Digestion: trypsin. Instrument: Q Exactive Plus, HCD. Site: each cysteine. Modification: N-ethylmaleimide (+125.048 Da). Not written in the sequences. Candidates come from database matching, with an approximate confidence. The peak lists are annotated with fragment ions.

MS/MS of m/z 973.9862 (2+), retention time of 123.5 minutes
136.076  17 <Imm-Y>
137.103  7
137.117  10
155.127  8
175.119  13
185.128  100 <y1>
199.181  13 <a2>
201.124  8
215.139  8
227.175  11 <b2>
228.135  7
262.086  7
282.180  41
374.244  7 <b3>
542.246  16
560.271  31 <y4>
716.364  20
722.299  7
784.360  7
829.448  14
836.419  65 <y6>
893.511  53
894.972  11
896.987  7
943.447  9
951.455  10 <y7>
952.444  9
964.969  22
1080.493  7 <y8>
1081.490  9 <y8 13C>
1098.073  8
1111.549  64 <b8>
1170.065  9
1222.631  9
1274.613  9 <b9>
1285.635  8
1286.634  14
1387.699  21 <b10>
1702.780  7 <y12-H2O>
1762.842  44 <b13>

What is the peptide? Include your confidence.
#1 LIFVCR[+10.0083]EDYLPYDR[+10.0083]: 99%

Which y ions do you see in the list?
y1, y4, y6, y7 and y8.